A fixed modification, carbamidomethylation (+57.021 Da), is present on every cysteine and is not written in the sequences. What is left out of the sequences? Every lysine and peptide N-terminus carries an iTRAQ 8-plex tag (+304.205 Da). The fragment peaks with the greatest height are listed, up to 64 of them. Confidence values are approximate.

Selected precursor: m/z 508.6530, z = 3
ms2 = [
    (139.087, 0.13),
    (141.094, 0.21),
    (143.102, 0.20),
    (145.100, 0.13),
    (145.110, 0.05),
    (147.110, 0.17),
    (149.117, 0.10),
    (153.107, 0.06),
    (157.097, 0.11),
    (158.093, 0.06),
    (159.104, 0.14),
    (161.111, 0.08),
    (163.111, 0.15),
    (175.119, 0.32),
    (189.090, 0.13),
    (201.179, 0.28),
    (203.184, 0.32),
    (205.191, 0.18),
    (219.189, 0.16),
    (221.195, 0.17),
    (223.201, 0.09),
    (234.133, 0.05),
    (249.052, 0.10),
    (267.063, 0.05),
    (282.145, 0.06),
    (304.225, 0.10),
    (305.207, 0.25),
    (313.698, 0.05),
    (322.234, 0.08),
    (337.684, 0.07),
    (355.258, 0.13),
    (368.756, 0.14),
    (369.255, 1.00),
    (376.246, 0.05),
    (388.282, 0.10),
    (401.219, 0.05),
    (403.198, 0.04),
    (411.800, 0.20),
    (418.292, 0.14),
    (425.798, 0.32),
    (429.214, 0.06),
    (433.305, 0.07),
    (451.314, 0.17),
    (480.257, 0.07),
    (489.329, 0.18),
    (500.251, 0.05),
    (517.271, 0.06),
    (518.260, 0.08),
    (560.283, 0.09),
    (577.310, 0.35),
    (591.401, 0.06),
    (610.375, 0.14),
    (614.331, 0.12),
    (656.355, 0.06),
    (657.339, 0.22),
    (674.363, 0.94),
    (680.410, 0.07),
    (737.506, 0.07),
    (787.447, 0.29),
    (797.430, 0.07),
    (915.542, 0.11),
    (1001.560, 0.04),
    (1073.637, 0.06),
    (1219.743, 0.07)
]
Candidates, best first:
#1 KLPPSFAR	99%
Formula: C57[13C]14H118N18[15N]2O16; Mass error: -4.8 ppm; Matched intensity: 31%; Bond coverage: 5 of 7; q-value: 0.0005; Measured neutral mass: 1522.937 Da; Order taken from the database: S5-A7
Annotated peaks: y6 (674.363), y5 (577.310), b2++ (425.798), y1 (175.119), y7 (787.447), y6-NH3 (657.339), y5-NH3 (560.283), y6++ (337.684), y4 (480.257), internal PPS (282.145), y6-H2O (656.355), y1-NH3 (158.093), internal PPSF (429.214), internal PPSFA (500.251), internal PSFA (403.198)

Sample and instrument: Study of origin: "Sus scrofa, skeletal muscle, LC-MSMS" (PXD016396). Source organism: Sus scrofa domesticus. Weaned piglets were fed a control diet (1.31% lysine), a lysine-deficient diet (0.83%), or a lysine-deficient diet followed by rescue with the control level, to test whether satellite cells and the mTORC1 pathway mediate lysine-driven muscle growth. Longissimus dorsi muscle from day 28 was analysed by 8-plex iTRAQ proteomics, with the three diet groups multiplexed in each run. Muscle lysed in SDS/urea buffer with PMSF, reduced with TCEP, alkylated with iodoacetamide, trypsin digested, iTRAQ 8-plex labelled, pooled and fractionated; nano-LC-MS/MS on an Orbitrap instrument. Sample details: run type: fraction series; strain: Duroc x Landrace x Large White crossbred; material: longissimus dorsi skeletal muscle; multiplexed diets: control (1.31% lysine), lysine deficiency (0.83% lysine), lysine rescue, pooled reference; fraction: 10. Protein digestion was performed with trypsin. Tandem mass spectra were obtained on Orbitrap Fusion by means of HCD fragmentation.